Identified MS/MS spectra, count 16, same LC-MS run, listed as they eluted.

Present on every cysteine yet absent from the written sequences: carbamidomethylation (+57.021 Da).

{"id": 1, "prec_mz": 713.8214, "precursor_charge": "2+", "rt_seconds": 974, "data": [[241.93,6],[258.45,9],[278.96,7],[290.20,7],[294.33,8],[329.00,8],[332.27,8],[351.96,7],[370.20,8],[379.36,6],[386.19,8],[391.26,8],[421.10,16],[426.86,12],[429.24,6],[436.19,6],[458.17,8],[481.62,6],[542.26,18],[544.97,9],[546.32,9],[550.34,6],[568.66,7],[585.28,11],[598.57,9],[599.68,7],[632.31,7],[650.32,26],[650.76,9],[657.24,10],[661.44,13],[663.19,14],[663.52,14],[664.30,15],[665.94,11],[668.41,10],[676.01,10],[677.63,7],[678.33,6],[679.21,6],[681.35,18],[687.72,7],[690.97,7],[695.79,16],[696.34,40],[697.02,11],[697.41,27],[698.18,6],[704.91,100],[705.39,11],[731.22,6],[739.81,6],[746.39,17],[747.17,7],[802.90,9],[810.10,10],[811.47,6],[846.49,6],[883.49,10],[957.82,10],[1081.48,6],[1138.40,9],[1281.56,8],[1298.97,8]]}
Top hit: EVADEHEAAEAQK
Posterior probability: 0.99
Could also be: none close
Annotation:
- 458.17: y4-NH3+
- 546.32: y5+
- 663.19: b6-H2O+
- 681.35: b6+
- 704.91: parent-H2O++
- 746.39: y7+
- 883.49: y8+
- 1081.48: b10+

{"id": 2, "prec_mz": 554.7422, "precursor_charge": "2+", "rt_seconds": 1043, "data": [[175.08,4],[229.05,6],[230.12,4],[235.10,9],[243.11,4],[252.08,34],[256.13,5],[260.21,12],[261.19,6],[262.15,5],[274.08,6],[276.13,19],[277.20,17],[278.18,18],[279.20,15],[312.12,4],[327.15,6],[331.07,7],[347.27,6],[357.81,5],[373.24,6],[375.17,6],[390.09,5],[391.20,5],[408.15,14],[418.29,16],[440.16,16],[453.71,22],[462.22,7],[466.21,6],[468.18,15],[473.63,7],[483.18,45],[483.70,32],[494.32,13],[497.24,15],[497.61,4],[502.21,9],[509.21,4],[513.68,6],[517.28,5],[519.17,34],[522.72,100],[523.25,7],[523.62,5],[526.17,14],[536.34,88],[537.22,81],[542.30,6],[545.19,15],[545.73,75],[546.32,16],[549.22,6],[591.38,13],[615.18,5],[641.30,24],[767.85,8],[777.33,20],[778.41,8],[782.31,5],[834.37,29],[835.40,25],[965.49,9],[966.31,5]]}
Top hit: DSAGHM[Oxidation]FATR
Posterior probability: 0.99
Could also be: none close
Annotation:
- 256.13: b3-H2O+
- 274.08: b3+
- 276.13: y2+
- 331.07: b4+
- 347.27: y3+
- 418.29: y7++
- 440.16: a5+
- 453.71: y8++
- 468.18: b5+
- 494.32: y4+
- 497.24: y9++
- 545.73: parent-H2O++
- 615.18: b6+
- 641.30: y5+

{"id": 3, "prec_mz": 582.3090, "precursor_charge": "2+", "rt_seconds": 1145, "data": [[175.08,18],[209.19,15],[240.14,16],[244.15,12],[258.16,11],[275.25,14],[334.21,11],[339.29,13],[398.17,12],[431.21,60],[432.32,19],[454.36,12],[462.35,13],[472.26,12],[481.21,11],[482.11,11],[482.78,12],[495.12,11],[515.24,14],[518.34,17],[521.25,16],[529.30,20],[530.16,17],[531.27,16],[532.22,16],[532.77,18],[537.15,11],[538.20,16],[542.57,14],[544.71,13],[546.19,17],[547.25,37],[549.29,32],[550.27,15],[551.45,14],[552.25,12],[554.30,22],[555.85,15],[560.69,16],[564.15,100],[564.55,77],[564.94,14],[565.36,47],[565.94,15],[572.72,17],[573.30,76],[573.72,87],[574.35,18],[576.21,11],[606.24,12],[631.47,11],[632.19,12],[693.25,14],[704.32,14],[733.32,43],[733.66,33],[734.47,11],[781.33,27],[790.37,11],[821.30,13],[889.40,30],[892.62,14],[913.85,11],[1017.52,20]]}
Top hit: RQAYVDGVQK
Posterior probability: 0.98
Could also be: none close
Annotation:
- 275.25: y2+
- 431.21: y4+
- 432.32: y4+ 13C
- 546.19: y5+
- 573.72: parent-H2O++
- 733.32: b6+
- 790.37: b7+
- 889.40: b8+
- 1017.52: b9+

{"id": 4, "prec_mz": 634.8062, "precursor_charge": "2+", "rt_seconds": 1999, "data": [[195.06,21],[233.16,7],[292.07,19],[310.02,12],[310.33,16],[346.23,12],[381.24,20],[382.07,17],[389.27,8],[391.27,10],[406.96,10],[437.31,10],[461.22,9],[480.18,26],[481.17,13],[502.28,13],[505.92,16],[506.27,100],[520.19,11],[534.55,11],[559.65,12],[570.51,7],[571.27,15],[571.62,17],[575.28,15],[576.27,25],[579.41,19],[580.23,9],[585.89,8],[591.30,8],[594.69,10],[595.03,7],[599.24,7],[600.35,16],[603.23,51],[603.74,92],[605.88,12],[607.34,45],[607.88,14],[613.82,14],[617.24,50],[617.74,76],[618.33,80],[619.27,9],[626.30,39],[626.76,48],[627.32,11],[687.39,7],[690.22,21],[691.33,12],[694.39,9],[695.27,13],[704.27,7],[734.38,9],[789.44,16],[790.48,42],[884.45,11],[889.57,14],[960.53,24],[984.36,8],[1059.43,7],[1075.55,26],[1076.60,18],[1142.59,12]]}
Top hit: GHDAVVDGELEK
Posterior probability: 0.90
Could also be: none close
Annotation:
- 195.06: b2+
- 292.07: b3-H2O+
- 310.33: b3+
- 381.24: b4+
- 389.27: y3+
- 480.18: b5+
- 575.28: y5+
- 579.41: b6+
- 580.23: b6+ 13C
- 626.30: parent-H2O++
- 626.76: parent-NH3++
- 690.22: y6+
- 691.33: y6+ 13C
- 694.39: b7+
- 789.44: y7+

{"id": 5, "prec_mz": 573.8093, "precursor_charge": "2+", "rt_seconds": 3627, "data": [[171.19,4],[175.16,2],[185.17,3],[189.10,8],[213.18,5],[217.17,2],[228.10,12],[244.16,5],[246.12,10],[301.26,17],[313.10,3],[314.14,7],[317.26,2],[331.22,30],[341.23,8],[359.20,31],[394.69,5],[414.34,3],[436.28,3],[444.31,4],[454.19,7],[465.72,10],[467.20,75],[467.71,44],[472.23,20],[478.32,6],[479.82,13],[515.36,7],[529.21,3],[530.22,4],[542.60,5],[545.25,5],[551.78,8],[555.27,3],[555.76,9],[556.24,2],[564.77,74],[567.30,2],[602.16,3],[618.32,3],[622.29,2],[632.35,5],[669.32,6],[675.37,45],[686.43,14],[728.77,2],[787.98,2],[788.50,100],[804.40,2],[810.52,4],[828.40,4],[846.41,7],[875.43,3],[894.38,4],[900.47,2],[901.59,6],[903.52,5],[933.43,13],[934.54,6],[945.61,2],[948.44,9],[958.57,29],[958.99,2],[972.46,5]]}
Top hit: STGIICTIGPK
Posterior probability: 0.99
Could also be: none close
Annotation:
- 171.19: b2-H2O+
- 189.10: b2+
- 228.10: b3-H2O+
- 244.16: y2+
- 246.12: b3+
- 301.26: y3+
- 331.22: a4+
- 341.23: b4-H2O+
- 359.20: b4+
- 394.69: y7++
- 414.34: y4+
- 444.31: a5+
- 454.19: b5-H2O+
- 472.23: b5+
- 479.82: y9++
- 515.36: y5+
- 564.77: parent-H2O++
- 632.35: b6+
- 675.37: y6+
- 788.50: y7+
- 828.40: b8-H2O+
- 846.41: b8+
- 901.59: y8+
- 903.52: b9+
- 958.57: y9+

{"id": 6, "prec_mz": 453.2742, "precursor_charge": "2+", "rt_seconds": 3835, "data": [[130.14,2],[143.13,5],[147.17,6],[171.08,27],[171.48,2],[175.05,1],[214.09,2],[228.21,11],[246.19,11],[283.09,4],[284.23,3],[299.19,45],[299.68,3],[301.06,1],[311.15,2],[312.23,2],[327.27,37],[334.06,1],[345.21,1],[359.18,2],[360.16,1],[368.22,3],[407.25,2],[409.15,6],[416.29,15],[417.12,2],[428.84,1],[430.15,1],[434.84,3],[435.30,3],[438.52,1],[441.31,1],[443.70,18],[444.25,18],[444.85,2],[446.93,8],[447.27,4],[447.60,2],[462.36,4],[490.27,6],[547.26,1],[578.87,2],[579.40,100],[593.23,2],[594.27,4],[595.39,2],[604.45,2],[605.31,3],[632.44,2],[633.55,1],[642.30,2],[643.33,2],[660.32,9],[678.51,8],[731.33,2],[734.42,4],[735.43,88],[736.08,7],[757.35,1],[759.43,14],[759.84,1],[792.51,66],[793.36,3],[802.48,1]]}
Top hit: LGGVYGIVK
Posterior probability: 0.99
Could also be: none close
Annotation:
- 143.13: a2+
- 147.17: y1+
- 171.08: b2+
- 228.21: b3+ or y2-H2O+
- 246.19: y2+
- 299.19: a4+
- 327.27: b4+
- 359.18: y3+
- 368.22: y7++
- 416.29: y4+
- 417.12: y4+ 13C
- 444.25: parent-H2O++
- 462.36: a5+
- 490.27: b5+
- 579.40: y5+
- 642.30: b7-H2O+
- 660.32: b7+
- 678.51: y6+
- 735.43: y7+
- 759.43: b8+
- 792.51: y8+
- 793.36: y8+ 13C

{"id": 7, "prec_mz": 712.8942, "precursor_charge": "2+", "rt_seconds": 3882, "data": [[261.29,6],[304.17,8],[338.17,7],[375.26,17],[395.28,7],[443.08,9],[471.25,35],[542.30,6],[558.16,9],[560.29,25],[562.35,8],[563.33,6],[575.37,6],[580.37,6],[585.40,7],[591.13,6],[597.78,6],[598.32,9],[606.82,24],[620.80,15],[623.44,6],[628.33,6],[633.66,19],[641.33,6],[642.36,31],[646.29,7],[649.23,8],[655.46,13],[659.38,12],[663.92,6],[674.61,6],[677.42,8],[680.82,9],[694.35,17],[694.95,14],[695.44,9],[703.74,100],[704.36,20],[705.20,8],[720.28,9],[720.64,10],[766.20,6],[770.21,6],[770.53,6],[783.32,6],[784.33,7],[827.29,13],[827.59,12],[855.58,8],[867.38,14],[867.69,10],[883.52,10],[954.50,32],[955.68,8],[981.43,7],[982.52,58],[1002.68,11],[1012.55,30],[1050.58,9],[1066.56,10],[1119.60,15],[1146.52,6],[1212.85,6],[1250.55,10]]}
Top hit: LVSLGQGQGPIAER
Posterior probability: 0.99
Could also be: none close
Annotation:
- 304.17: y2+
- 375.26: y3+
- 395.28: b4-H2O+
- 471.25: y4-NH3+
- 580.37: b6-H2O+
- 585.40: y5+
- 598.32: b6+
- 606.82: y12++
- 642.36: y6+
- 655.46: b7+
- 703.74: parent-H2O++
- 770.53: y7+
- 827.59: y8+
- 1012.55: y10+
- 1050.58: b11+

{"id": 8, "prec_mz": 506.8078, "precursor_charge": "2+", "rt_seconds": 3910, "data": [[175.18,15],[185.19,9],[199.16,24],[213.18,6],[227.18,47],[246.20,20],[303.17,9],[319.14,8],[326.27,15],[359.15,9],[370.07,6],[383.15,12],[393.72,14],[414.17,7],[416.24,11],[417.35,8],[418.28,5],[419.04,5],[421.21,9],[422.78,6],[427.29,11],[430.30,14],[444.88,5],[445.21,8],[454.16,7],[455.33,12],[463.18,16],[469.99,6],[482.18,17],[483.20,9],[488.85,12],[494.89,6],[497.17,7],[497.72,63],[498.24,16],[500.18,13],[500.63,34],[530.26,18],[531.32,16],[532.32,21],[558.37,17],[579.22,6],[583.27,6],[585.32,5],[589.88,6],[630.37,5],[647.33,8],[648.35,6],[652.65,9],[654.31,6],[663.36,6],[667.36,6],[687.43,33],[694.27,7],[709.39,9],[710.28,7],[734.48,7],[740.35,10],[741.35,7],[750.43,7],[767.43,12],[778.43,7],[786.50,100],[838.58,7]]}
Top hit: ILVEQALAR
Posterior probability: 0.99
Could also be: none close
Annotation:
- 175.18: y1+
- 199.16: a2+
- 227.18: b2+
- 246.20: y2+
- 326.27: b3+
- 359.15: y3+
- 393.72: y7++
- 427.29: a4+
- 430.30: y4+
- 455.33: b4+
- 497.72: parent-H2O++
- 558.37: y5+
- 583.27: b5+
- 654.31: b6+
- 687.43: y6+
- 750.43: b7-NH3+
- 767.43: b7+
- 786.50: y7+
- 838.58: b8+

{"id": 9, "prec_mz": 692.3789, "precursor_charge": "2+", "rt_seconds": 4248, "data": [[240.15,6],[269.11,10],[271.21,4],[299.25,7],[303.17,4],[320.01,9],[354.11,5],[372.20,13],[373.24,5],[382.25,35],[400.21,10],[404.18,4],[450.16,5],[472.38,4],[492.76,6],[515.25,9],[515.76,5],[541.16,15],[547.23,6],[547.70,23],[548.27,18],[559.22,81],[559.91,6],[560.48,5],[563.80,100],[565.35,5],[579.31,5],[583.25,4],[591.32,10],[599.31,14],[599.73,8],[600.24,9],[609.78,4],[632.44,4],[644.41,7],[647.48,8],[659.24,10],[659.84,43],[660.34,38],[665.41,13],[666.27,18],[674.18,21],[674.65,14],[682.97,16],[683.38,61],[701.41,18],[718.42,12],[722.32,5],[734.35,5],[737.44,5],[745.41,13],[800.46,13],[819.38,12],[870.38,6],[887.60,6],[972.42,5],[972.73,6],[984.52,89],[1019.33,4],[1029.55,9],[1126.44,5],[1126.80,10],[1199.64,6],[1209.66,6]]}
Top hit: IAGGTPSVGGDALLR
Posterior probability: 0.99
Could also be: none close
Annotation:
- 299.25: b4+
- 372.20: a5+
- 382.25: b5-H2O+
- 400.21: b5+
- 472.38: y4+
- 492.76: y10++
- 591.32: y13-H2O++
- 644.41: y6+
- 665.41: b8-H2O+
- 701.41: y7+
- 722.32: b9-H2O+
- 800.46: y8+
- 870.38: y9-NH3+
- 887.60: y9+
- 984.52: y10+
- 1199.64: y13+
- 1209.66: b14+

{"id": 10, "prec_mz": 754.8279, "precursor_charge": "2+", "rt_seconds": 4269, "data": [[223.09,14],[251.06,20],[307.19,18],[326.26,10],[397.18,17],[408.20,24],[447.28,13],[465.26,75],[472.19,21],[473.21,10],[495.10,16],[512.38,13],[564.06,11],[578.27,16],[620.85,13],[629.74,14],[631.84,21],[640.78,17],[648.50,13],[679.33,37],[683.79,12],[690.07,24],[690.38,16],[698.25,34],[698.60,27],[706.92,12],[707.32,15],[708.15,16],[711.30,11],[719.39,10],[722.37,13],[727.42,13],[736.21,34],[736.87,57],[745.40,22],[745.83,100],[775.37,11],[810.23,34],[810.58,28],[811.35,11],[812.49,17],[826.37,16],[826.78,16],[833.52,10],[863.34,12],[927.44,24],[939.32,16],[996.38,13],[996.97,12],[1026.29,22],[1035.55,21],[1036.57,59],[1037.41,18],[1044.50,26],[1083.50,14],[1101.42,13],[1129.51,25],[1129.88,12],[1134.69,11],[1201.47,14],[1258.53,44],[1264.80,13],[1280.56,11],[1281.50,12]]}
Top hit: SYEDSTFTLGTCK
Posterior probability: 0.99
Could also be: none close
Annotation:
- 223.09: a2+
- 251.06: b2+
- 307.19: y2+
- 408.20: y3+
- 465.26: y4+
- 495.10: b4+
- 578.27: y5+
- 629.74: y11++
- 679.33: y6+
- 711.30: y12++
- 745.83: parent-H2O++
- 826.37: y7+
- 927.44: y8+
- 1044.50: b9+
- 1083.50: b10-H2O+
- 1101.42: b10+
- 1129.51: y10+
- 1258.53: y11+

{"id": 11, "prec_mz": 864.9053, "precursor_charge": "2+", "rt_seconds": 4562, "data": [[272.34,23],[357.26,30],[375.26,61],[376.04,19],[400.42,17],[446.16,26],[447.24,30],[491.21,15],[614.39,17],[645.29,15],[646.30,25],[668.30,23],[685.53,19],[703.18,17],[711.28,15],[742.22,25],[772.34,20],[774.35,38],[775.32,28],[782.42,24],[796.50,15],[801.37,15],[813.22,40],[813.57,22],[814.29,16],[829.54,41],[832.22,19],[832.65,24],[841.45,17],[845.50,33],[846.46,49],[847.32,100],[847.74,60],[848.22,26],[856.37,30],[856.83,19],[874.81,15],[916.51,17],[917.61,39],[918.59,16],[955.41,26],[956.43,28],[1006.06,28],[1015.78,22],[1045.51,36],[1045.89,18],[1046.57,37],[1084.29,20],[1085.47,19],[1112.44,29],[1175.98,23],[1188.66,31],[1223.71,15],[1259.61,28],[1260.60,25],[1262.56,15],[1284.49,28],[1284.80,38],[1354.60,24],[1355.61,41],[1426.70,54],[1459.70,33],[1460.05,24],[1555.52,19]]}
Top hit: AAAEQAAAEAAEQAAAER
Posterior probability: 0.90
Could also be: none close
Annotation:
- 375.26: y3+
- 446.16: y4+
- 645.29: y6+
- 774.35: y7+
- 829.54: y17++
- 845.50: y8+
- 856.37: parent-H2O++
- 916.51: y9+
- 955.41: b11+
- 1045.51: y10+
- 1354.60: b15+

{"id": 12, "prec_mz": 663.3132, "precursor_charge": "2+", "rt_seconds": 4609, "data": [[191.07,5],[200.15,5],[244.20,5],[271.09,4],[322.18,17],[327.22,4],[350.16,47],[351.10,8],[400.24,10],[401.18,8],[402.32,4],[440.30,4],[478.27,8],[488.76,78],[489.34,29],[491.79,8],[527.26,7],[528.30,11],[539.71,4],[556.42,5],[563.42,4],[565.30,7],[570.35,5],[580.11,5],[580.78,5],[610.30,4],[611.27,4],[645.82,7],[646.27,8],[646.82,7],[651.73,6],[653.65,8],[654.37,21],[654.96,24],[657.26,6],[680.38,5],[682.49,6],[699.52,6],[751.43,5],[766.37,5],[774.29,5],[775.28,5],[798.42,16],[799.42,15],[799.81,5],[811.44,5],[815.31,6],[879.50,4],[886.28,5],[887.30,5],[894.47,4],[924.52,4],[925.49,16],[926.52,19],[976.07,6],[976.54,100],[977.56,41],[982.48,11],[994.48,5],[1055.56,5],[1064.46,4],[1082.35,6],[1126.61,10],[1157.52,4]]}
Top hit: YWPQADYAVGR
Posterior probability: 0.99
Could also be: none close
Annotation:
- 322.18: a2+
- 350.16: b2+
- 351.10: b2+ 13C
- 440.30: y8++
- 488.76: y9++
- 565.30: y5+
- 646.27: b5+
- 654.37: parent-H2O++
- 680.38: y6+
- 751.43: y7+
- 879.50: y8+
- 924.52: b7+
- 976.54: y9+
- 977.56: y9+ 13C

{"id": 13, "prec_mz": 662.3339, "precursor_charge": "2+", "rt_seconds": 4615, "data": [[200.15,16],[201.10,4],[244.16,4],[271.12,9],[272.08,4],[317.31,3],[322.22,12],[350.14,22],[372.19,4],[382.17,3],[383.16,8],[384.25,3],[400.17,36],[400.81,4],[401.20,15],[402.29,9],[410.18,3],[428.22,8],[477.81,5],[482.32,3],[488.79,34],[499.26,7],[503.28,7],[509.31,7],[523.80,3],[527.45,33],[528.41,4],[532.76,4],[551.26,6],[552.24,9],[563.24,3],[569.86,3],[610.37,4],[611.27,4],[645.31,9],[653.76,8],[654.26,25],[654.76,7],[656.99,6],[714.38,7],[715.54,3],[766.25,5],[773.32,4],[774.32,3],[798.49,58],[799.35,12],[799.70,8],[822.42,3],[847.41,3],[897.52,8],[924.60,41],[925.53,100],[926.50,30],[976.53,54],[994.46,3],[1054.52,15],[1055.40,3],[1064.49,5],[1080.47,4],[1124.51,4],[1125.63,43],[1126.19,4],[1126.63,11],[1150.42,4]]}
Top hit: AQAEPLYSFAAR
Posterior probability: 0.99
Could also be: none close
Annotation:
- 200.15: b2+
- 271.12: b3+
- 317.31: y3+
- 372.19: a4+
- 382.17: b4-H2O+
- 383.16: b4-NH3+
- 400.17: b4+
- 527.45: y9++
- 551.26: y5+
- 610.37: b6+
- 654.26: parent-NH3++
- 714.38: y6+
- 715.54: y6+ 13C
- 773.32: b7+
- 924.60: y8+
- 1124.51: y10+

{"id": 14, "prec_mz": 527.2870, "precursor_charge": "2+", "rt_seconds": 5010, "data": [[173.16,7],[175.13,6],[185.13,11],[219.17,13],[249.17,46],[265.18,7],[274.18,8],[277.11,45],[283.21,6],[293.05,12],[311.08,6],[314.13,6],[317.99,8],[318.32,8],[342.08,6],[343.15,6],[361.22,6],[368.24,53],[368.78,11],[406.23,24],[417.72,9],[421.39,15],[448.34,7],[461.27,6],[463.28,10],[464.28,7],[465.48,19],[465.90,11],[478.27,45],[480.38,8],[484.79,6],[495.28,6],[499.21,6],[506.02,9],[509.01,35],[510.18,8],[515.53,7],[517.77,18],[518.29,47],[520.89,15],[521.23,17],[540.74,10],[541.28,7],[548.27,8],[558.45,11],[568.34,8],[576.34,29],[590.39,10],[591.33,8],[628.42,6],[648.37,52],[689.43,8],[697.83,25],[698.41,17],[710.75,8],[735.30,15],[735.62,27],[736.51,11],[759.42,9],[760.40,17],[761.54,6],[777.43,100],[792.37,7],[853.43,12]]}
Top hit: LYEGLGFVR
Posterior probability: 0.99
Could also be: none close
Annotation:
- 175.13: y1+
- 249.17: a2+
- 274.18: y2+
- 277.11: b2+
- 406.23: b3+
- 421.39: y3+
- 461.27: y4-NH3+
- 463.28: b4+
- 478.27: y4+
- 518.29: parent-H2O++
- 548.27: a5+
- 576.34: b5+
- 591.33: y5+
- 648.37: y6+
- 759.42: y7-H2O+
- 760.40: y7-NH3+
- 761.54: y7-NH3+ 13C
- 777.43: y7+

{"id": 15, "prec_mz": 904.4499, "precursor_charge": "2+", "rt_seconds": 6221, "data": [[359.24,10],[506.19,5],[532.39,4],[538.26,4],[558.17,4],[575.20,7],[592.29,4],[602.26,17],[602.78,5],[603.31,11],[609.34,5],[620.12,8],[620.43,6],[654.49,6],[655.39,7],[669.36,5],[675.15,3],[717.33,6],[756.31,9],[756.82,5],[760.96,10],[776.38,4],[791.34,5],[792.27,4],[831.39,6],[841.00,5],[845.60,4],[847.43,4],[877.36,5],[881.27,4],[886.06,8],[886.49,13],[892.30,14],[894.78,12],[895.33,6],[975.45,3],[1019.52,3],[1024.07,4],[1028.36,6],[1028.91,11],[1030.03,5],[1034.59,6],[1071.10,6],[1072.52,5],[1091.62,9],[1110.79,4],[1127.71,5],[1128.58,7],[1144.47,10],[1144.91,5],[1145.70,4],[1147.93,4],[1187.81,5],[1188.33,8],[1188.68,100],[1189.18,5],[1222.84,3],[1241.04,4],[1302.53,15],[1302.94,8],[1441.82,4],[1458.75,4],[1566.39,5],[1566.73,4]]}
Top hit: TWAFNPPTGNLYIGEK
Posterior probability: 0.90
Could also be: none close
Annotation:
- 359.24: b3+
- 506.19: b4+
- 602.26: b5-H2O+
- 609.34: y5+
- 620.43: b5+
- 717.33: b6+
- 760.96: y14++
- 1091.62: y10+
- 1188.68: y11+
- 1302.53: y12+
- 1458.75: b13-NH3+

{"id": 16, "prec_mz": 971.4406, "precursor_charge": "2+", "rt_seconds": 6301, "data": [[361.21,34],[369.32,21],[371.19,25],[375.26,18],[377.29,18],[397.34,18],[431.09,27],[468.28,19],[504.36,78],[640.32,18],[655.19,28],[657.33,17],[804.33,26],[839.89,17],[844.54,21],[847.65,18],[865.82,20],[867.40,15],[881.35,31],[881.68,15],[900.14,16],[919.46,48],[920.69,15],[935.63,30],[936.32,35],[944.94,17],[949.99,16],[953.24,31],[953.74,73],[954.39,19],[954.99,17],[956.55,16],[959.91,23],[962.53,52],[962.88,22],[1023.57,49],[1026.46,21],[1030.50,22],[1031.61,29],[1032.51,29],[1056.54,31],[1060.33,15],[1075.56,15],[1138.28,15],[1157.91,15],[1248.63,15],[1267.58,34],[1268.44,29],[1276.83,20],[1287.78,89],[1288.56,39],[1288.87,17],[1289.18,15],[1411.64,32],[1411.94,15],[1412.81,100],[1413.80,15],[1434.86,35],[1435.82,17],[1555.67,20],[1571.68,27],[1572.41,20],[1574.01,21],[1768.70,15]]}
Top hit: ACFEFPDGVDFGTQPVR
Posterior probability: 0.99
Could also be: none close
Annotation:
- 361.21: b3-H2O+
- 371.19: y3+
- 640.32: y6-NH3+
- 655.19: b5+
- 657.33: y6+
- 804.33: y7+
- 867.40: b7+
- 919.46: y8+
- 936.32: y16++
- 962.53: parent-H2O++
- 1023.57: b9+
- 1075.56: y10+
- 1138.28: b10+
- 1267.58: b11-H2O+
- 1268.44: b11-H2O+ 13C
- 1287.78: y12+
- 1434.86: y13+
- 1435.82: y13+ 13C
- 1571.68: b14+

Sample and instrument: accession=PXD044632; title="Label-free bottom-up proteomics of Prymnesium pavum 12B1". The sample was obtained from Prymnesium parvum. Experimental condition: strain: 12B1; material: lyophilized cell pellet; extract: tryptic peptides (urea/SDS lysate). Protease: trypsin. The instrument in this experiment was Orbitrap Fusion; ions were fragmented by CID. Fragments were measured at unit resolution, so match them within 0.5 m/z.